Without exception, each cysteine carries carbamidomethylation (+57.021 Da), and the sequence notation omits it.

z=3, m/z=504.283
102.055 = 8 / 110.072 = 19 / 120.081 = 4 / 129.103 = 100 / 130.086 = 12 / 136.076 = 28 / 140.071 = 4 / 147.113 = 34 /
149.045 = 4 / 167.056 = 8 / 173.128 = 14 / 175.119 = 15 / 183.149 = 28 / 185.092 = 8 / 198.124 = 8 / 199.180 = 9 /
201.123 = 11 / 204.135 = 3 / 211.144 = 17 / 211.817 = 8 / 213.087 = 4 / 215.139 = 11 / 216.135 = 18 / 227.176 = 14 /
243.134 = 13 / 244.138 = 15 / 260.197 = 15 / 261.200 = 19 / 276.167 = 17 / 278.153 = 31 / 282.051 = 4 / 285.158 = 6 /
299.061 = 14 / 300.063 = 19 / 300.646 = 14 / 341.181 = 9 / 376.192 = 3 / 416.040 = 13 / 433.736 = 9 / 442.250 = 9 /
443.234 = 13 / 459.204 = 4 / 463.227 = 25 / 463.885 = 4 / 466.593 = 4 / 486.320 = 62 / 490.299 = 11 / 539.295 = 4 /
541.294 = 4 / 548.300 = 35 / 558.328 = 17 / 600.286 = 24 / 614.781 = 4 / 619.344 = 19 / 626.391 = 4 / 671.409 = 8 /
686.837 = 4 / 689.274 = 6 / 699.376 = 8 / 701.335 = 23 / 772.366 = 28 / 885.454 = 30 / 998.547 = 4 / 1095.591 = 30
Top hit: ISSKPIIATHSNSR 99%
Mods: none
Elemental formula: C64H111N21O21
Calculated mass: 1509.8263 Da
Share of listed intensity explained: 33%
Protein: Peptidase, M19 family (CD630_35700, Q181H2)
Position in protein: 185-198
Taxon: Clostridioides difficile
Residues whose order the peaks leave open: S3-K4, N12-S13
Ion assignments:
ion	m/z
y1	175.119
y3	376.192
y4	463.227
y5	600.286
y5^2	300.646
y6	701.335
y7	772.366
y8	885.454
y8^2	443.234
y9	998.547
y10	1095.591
y10^2	548.300
y13^2	699.376
b2	201.123
b6	626.391
y2-18	244.138
y10-18^2	539.295
a2	173.128
H immonium	110.072

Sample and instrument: Sample source (organism): Clostridioides difficile 630. The peptides result from digestion with trypsin. Tandem mass spectra were obtained on Q Exactive HF by means of HCD fragmentation.